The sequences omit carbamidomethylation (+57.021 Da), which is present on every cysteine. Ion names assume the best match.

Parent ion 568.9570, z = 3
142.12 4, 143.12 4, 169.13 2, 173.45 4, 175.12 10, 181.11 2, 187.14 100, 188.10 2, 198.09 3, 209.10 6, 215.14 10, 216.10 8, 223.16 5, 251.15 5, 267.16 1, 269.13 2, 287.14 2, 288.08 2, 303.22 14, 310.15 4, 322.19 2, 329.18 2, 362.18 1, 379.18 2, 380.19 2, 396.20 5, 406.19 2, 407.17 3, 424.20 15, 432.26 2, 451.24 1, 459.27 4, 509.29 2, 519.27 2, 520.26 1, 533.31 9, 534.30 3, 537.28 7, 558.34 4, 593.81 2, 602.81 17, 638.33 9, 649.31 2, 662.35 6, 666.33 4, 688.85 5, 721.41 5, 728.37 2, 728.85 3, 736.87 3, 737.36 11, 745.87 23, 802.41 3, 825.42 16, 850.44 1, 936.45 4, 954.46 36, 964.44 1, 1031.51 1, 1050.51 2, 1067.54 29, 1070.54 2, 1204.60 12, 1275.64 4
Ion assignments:
m/z 175.12: y1
m/z 303.22: y2
m/z 432.26: y3
m/z 533.31: y4
m/z 267.16: y4^2
m/z 662.35: y5
m/z 825.42: y6
m/z 954.46: y7
m/z 1067.54: y8
m/z 1204.60: y9
m/z 602.81: y9^2
m/z 1275.64: y10
m/z 688.85: y11^2
m/z 745.87: y12^2
m/z 802.41: y13^2
m/z 215.14: b2
m/z 329.18: b3
m/z 638.33: b6
m/z 936.45: y7-H2O
m/z 1050.51: y8-NH3
m/z 593.81: y9-H2O^2
m/z 736.87: y12-H2O^2
m/z 737.36: y12-NH3^2
m/z 187.14: a2
m/z 181.11: internal AH-CO
m/z 188.10: internal NT-CO
m/z 198.09: internal NT-H2O
m/z 209.10: internal AH
m/z 216.10: internal NT
m/z 223.16: internal HI-CO
m/z 251.15: internal HI
m/z 269.13: internal NTA-H2O
m/z 287.14: internal NTA
m/z 310.15: internal TAH
m/z 322.19: internal AHI
m/z 424.20: internal NTAH
Putative peptide: TINTAHIEYETEKR, confident, 99%
PTMs: none
Theoretical neutral mass: 1703.8479 Da
Mass error: +0.8 ppm
Explained intensity: 83%
Backbone bonds with an ion: 13 of 13
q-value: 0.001
Peptide ends: one end was not made by the enzyme
Order taken from the database: none

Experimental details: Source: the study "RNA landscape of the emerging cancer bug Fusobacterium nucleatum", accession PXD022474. Sample source (organism): Fusobacterium nucleatum subsp. nucleatum ATCC 23726. Experimental condition: strain: ATCC 23726. Protein digestion was performed with trypsin. Mass spectrometer: Orbitrap Fusion. Fragmentation method: HCD.